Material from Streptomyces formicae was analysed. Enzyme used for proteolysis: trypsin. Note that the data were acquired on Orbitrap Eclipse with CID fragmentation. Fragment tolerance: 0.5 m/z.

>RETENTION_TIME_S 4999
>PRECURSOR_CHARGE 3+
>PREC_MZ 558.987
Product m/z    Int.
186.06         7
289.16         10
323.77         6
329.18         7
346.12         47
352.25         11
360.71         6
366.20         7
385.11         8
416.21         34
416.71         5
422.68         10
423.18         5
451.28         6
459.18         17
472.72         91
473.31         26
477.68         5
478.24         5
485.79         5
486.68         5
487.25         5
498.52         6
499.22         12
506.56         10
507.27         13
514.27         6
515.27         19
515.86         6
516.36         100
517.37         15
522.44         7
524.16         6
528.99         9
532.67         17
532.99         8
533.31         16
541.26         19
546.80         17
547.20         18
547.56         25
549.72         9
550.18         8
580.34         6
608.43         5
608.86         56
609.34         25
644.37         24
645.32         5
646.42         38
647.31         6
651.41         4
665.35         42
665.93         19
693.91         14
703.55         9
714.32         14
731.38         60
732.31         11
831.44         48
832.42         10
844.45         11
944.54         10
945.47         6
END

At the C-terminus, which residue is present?
R = arginine.

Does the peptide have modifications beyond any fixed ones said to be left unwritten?
The answer is yes: a TMTpro tag on the N-terminus.

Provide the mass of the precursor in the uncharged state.
Mass (neutral) 1673.939 Da, computed as (m/z − 1.00728) × 3.

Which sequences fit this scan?
[TMTpro]-DILGQLSQGLGNR, probability 99%

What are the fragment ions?
y2 289.16 | y3 346.12 | y4 459.18 | y6 644.37 | y7 731.38 | y7(2+) 366.20 | y8 844.45 | y8(2+) 422.68 | b2 533.31 | b3 646.42 | b4 703.55 | b4(2+) 352.25 | b5 831.44 | b5(2+) 416.21 | b6 944.54 | b6(2+) 472.72 | b8(2+) 580.34 | b9(2+) 608.86 | b10(2+) 665.35 | b11(2+) 693.91 | y3-NH3 329.18 | y5-NH3 499.22 | y7-NH3 714.32 | y10(2+) or b2-H2O 515.27 | y5 or b7(2+) 516.36 | y6 M+1 645.32 | b3 M+1 647.31 | y7 M+1 732.31 | b5 M+1 832.42 | b6 M+1 945.47

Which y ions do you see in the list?
y2, y3, y4, y6, y7 and y8.

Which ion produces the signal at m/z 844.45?
m/z: 844.45 | Ion: y8 | Description: the last 8 residues (LSQGLGNR), charge 1+

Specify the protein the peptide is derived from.
Response regulatory protein (KY5_3697, A0A291QB76), residues 155 to 167.

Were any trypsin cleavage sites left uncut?
None present.